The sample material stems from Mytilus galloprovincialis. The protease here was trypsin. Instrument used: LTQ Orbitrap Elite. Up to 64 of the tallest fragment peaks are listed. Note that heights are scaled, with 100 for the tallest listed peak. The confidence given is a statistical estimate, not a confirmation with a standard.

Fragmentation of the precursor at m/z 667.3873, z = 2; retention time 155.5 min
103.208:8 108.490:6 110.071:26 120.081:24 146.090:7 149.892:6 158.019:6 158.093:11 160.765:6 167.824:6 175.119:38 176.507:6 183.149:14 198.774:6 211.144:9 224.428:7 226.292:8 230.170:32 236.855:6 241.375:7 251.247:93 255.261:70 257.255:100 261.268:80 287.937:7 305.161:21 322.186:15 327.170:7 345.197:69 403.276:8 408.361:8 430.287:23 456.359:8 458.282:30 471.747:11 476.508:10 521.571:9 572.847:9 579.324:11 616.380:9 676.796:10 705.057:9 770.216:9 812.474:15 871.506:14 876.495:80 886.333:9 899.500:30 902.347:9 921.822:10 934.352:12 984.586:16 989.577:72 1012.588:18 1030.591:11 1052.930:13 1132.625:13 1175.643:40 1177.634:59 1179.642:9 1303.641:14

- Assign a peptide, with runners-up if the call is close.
  (+229.16)-DLPLSGSLFR
Confidence in the match: secure

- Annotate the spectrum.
  - 120.081: imm F
- 158.093: y1-17
- 175.119: y1
- 230.170: whole tag
- 305.161: y2-17
- 322.186: y2
- 345.197: b1
- 430.287: a2
- 458.282: b2
- 579.324: y5
- 812.474: b6
- 871.506: a7
- 876.495: y8
- 899.500: b7
- 984.586: a8
- 989.577: y9
- 1012.588: b8